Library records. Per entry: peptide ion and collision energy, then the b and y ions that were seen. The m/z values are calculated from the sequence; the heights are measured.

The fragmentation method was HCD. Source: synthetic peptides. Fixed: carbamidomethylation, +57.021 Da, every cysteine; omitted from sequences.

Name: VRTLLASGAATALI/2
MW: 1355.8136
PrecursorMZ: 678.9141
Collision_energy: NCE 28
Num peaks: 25
132.102 8 y_1
245.186 61 y_2
256.177 2 b_2
316.223 5 y_3
371.235 1 b_7(2+)
399.745 4 b_8(2+)
417.271 4 y_4
435.264 24 b_9(2+)
470.309 5 b_4
470.782 26 b_10(2+)
488.308 1 y_5
521.306 56 b_11(2+)
556.825 45 b_12(2+)
583.393 14 b_5
613.367 13 b_13(2+)
654.430 19 b_6
703.398 1 y_8
741.462 8 b_7
774.436 1 y_9
798.483 7 b_8
869.520 18 b_9
940.557 23 b_10
1041.605 20 b_11
1112.642 100 b_12
1225.726 14 b_13

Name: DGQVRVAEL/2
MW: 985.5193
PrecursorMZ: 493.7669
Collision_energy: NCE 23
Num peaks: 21
132.102 62 y_1
173.056 9 b_2
261.145 23 y_2
278.646 1 b_5(2+)
301.114 33 b_3
328.180 4 b_6(2+)
332.182 9 y_3
363.698 20 b_7(2+)
400.183 13 b_4
407.743 15 y_7(2+)
428.220 80 b_8(2+)
431.250 7 y_4
436.253 2 y_8(2+)
556.284 20 b_5
587.351 45 y_5
655.352 28 b_6
686.420 42 y_6
726.389 85 b_7
814.478 8 y_7
855.432 100 b_8
871.500 5 y_8

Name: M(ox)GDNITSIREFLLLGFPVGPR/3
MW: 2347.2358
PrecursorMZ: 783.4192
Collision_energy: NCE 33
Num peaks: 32
175.119 2 y_1
205.064 18 b_2
263.161 11 y_5(2+)
320.091 14 b_3
329.193 5 y_3
428.262 3 y_4
434.134 16 b_4
525.314 52 y_5
547.218 16 b_5
567.266 14 b_10(2+)
640.801 20 b_11(2+)
648.266 2 b_6
672.383 16 y_6
697.343 11 b_12(2+)
729.404 100 y_7
750.938 8 y_13(2+)
753.885 4 b_13(2+)
807.480 8 y_14(2+)
842.488 49 y_8
850.996 23 y_15(2+)
901.520 86 y_16(2+)
912.472 2 b_16(2+)
955.572 26 y_9
958.062 22 y_17(2+)
1015.083 27 y_18(2+)
1068.656 8 y_10
1072.597 13 y_19(2+)
1101.108 18 y_20(2+)
1133.526 4 b_10
1280.594 4 b_11
1393.678 7 b_12
1506.762 4 b_13

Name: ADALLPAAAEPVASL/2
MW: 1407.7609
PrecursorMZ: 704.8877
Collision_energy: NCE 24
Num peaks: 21
132.102 9 y_1
187.071 2 b_2
219.134 47 y_2
258.108 24 b_3
290.171 14 y_3
371.193 69 b_4
484.277 74 b_5
486.292 38 y_5
581.329 2 b_6
615.335 9 y_6
652.366 4 b_7
686.372 5 y_7
723.404 8 b_8
757.409 4 y_8
828.446 1 y_9
923.483 16 b_10
925.499 100 y_10
1038.583 7 y_11
1119.604 8 b_12
1190.642 9 b_13
1277.674 1 b_14

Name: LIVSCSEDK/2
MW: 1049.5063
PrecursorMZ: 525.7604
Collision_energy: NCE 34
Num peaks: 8
147.113 1 y_1
227.175 32 b_2
262.140 10 y_2
478.214 9 y_4
638.245 13 y_5
725.277 40 y_6
824.345 100 y_7
937.430 8 y_8

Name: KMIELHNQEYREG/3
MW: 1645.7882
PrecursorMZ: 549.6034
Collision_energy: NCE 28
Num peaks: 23
260.143 4 b_2
361.183 3 y_3
373.227 2 b_3
376.710 9 b_6(2+)
433.731 9 b_7(2+)
448.199 4 y_7(2+)
497.761 5 b_8(2+)
502.269 4 b_4
516.728 16 y_8(2+)
524.246 16 y_4
562.282 6 b_9(2+)
573.270 26 y_9(2+)
615.353 7 b_5
637.792 18 y_10(2+)
653.289 13 y_5
694.334 79 y_11(2+)
752.412 5 b_6
759.854 100 y_12(2+)
781.348 15 y_6
895.390 24 y_7
1032.449 6 y_8
1145.533 3 y_9
1274.576 2 y_10

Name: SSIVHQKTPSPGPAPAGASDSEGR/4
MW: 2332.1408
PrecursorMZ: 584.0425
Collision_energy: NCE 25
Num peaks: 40
175.071 3 b_2
175.119 1 y_1
224.611 1 y_4(2+)
232.140 5 y_2
282.125 1 y_5(2+)
288.155 2 b_3
325.641 12 y_6(2+)
361.183 5 y_3
387.224 1 b_4
389.670 3 y_8(2+)
439.570 3 b_13(3+)
441.246 2 b_8(2+)
448.215 26 y_4
463.249 13 b_14(3+)
473.715 28 y_10(2+)
495.600 7 b_15(3+)
519.279 6 b_16(3+)
524.283 3 b_5
533.288 2 b_10(2+)
538.286 9 b_17(3+)
561.965 2 b_18(3+)
563.242 30 y_5
590.976 5 b_19(3+)
610.325 13 b_12(2+)
629.318 1 b_20(3+)
650.274 49 y_6
652.341 2 b_6
694.370 100 b_14(2+)
721.311 8 y_7
726.839 1 y_16(2+)
742.896 1 b_15(2+)
778.333 15 y_8
778.415 10 b_16(2+)
806.926 59 b_17(2+)
842.444 25 b_18(2+)
849.370 9 y_9
885.960 1 b_19(2+)
943.474 2 b_20(2+)
946.422 5 y_10
1065.569 1 b_10

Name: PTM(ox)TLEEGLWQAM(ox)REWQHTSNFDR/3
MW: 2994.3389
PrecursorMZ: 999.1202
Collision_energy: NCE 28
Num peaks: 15
175.119 100 y_1
199.108 49 b_2
346.143 27 b_3
447.191 40 b_4
739.337 38 y_6
876.396 36 y_7
988.466 29 b_9
1004.448 83 y_15(2+)
1004.454 83 y_8
1089.500 64 y_17(2+)
1154.022 94 y_18(2+)
1190.534 38 y_9
1218.543 88 y_19(2+)
1275.085 63 y_20(2+)
1325.609 78 y_21(2+)

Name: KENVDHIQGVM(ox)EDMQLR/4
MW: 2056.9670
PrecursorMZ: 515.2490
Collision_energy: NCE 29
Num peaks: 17
175.119 55 y_1
288.203 51 y_2
362.175 10 b_6(2+)
374.196 4 b_10(3+)
416.262 70 y_3
423.208 10 b_11(3+)
469.707 6 y_7(2+)
482.746 17 b_8(2+)
511.257 88 b_9(2+)
547.302 100 y_4
560.791 80 b_10(2+)
634.309 37 b_11(2+)
662.329 31 y_5
698.830 18 b_12(2+)
723.342 15 b_6
756.343 23 b_13(2+)
791.372 24 y_6

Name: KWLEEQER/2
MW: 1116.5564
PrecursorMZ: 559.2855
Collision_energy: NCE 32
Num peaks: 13
175.119 17 y_1
304.162 2 y_2
315.182 7 b_2
428.266 5 b_3
432.220 8 y_3
495.238 2 y_7(2+)
557.308 1 b_4
561.263 19 y_4
690.305 38 y_5
803.389 100 y_6
814.409 1 b_6
943.452 2 b_7
989.469 79 y_7

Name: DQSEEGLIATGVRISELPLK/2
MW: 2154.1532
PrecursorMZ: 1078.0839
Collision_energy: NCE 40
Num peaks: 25
147.113 46 y_1
244.093 92 b_2
260.197 34 y_2
331.125 25 b_3
357.250 100 y_3
460.167 7 b_4
470.334 18 y_4
589.210 3 b_5
599.376 3 y_5
646.231 11 b_6
686.408 5 y_6
698.930 2 y_13(2+)
759.316 9 b_7
799.492 3 y_7
872.400 2 b_8
955.594 7 y_8
1054.662 2 y_9
1111.683 19 y_10
1212.731 21 y_11
1283.768 52 y_12
1356.675 3 b_13
1396.852 25 y_13
1509.936 3 y_14
1566.958 5 y_15
1685.834 1 b_16

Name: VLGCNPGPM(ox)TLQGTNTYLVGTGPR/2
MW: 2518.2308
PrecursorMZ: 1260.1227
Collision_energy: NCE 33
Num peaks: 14
213.160 10 b_2
329.193 21 y_3
487.262 75 y_5
586.331 22 y_6
699.415 25 y_7
862.478 11 y_8
911.462 7 y_17(2+)
988.499 100 y_19(2+)
1077.569 25 y_10
1178.616 20 y_11
1235.638 90 y_12
1363.696 77 y_13
1476.781 32 y_14
1577.828 27 y_15